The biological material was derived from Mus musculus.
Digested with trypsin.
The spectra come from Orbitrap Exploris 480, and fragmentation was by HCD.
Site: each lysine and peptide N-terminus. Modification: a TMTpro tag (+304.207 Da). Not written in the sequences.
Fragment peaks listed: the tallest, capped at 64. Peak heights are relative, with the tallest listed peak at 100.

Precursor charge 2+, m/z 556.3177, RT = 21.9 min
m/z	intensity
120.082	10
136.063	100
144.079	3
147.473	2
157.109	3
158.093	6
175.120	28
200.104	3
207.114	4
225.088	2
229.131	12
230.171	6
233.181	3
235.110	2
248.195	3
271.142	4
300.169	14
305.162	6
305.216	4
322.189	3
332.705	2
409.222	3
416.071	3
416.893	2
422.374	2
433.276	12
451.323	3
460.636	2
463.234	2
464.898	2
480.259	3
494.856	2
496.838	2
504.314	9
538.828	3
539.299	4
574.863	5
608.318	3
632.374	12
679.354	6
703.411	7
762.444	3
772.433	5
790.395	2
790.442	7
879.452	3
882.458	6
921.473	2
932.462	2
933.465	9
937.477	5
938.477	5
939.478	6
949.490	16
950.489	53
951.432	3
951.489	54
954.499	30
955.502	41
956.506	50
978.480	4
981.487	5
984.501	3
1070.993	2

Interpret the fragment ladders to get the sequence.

Converting the precursor at m/z 556.3177 (2+) to neutral mass gives 1110.621 Da.

Series: y; read from: C-terminus; start: water plus a proton (19.018):
y1 175.120: +156.102 = R
y2 322.189: +147.069 = F
y3 409.222: +87.033 = S
y4 480.259: +71.037 = A
y5 608.318: +128.059 = Q
y6 679.354: +71.036 = A
Delta (MH+ - last y): 432.27 = Q with the terminal +304.21

Series: b; read from: N-terminus; start: a proton (1.007):
b1 433.276: +432.269 = Q with the terminal +304.21
b2 504.314: +71.038 = A
b3 632.374: +128.060 = Q
b4 703.411: +71.037 = A
b5 790.442: +87.031 = S
From the final b ion to the whole peptide (MH+ minus water): 303.18 = a gap that could be F + R

Peptide matched to the spectrum: QAQASFR, computed mass 1110.611 Da.

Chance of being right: 0.99
Interpreted peaks:
175.120	y1
433.276	b1
632.374	b3
120.082	F immonium
504.314	b2
790.442	b5
703.411	b4
158.093	y1-NH3
305.162	y2-NH3
679.354	y6
772.433	b5-H2O
305.216	cleaved tag
322.189	y2
608.318	y5
480.259	y4
762.444	a5
409.222	y3
157.109	y1-H2O
463.234	y4-NH3